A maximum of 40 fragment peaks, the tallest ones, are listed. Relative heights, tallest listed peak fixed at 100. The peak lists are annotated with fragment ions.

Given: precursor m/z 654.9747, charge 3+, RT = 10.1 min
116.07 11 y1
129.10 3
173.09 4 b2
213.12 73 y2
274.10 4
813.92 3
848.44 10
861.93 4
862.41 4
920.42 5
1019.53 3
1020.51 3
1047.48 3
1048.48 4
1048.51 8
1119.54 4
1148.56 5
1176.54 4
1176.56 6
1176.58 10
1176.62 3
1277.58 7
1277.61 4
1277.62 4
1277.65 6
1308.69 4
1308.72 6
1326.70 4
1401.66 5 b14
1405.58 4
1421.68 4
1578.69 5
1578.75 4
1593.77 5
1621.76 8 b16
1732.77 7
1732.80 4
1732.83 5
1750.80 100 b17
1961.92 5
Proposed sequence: ATGDETGAKVERADGYEPP - probable
Mods: none; Formula: C82H127N23O33; Explained intensity: 55%; Cleavages seen: 5 of 18; Taxon: Homo sapiens; Precursor neutral mass: 1961.902 Da; Order not fixed by the main ion series: A1-T2, G3-D14, G15-Y16

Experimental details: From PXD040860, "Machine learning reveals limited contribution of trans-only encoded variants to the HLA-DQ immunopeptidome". The sample was taken from Homo sapiens. Sample conditions: run type: fraction series; strain: IHW09090; material: HLA-homozygous B lymphoblastoid cells; medium: RPMI with 15% fetal bovine serum and sodium pyruvate; extract: HLA-DQ-bound peptides (SPVL3 antibody affinity eluate); fraction: RP-HPLC fraction 17. Measurement was carried out with no protease digestion. Recorded on TripleTOF 5600.